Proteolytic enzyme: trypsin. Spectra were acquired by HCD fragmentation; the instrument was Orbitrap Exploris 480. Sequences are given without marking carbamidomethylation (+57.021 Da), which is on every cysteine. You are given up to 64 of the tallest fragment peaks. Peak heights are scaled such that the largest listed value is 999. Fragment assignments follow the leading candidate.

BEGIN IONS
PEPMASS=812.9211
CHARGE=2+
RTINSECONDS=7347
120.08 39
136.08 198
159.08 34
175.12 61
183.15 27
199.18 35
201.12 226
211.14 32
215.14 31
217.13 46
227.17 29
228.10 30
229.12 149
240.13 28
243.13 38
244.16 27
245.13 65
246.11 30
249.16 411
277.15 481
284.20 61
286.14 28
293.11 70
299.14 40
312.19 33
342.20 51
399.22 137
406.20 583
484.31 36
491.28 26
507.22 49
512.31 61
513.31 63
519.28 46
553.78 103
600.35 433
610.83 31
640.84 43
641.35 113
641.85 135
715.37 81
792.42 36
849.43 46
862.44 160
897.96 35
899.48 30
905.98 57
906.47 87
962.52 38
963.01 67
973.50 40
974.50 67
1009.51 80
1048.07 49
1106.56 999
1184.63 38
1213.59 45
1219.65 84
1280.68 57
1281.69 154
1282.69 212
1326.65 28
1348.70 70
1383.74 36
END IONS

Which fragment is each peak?
- imm(F), 120.08
- imm(Y), 136.08
- y1, 175.12
- LP-CO internal, 183.15
- LP internal, 211.14
- TL internal, 215.14
- PF-CO internal, 217.13
- EL internal, 243.13
- PF internal, 245.13
- a2, 249.16
- b2, 277.15
- YE internal, 293.11
- PTL internal, 312.19
- b3, 406.20
- a4, 491.28
- PFFD internal, 507.22
- b4, 519.28
- y9++, 553.78
- y5, 600.35
- y6, 715.37
- y7, 862.44
- y8, 1009.51
- y9, 1106.56
- y10, 1219.65
- y11, 1348.70

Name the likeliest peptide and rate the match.
LYELPFFDPTLNR
Match confidence: 0.99
Probable co-eluting peptide: DILGLIIDAQTPPLPKEDESIR, charge 3, m/z 811.78; its peaks: b2 229.12, b3 342.20, b4 399.22, y8 973.50, y11 1280.68